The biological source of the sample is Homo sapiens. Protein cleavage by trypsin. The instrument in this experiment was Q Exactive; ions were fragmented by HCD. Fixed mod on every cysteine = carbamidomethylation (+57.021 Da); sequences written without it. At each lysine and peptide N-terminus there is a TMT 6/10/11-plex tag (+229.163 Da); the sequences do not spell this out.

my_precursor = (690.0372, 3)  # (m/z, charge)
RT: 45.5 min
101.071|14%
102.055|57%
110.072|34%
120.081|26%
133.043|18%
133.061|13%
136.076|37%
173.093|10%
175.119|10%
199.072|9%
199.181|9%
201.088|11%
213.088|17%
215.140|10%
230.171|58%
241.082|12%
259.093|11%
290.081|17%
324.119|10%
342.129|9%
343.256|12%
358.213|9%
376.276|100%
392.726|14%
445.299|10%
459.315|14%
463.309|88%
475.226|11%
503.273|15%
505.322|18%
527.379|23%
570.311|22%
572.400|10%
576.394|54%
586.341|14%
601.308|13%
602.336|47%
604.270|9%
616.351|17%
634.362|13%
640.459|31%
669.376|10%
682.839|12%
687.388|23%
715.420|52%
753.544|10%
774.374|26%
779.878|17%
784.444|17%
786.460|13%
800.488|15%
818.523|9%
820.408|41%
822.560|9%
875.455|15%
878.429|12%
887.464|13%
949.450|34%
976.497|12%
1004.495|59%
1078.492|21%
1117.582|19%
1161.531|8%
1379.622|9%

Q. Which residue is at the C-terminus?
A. Lysine, written K.

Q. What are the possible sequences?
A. LCSTEEETAELLSK (very strong)

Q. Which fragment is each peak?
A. 376.276 is y1, 463.309 is y2, 576.394 is y3, 818.523 is y5, 343.256 is b1, 820.408 is b5, 949.450 is b6, 1078.492 is b7, 1379.622 is b10, 445.299 is y2-H2O, 1161.531 is b8-H2O, 102.055 is E immonium, 133.043 is C(cam) immonium, 230.171 is tag ion

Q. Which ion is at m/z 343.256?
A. m/z 343.256 corresponds to b1, i.e. the first residue (L), charge 1+.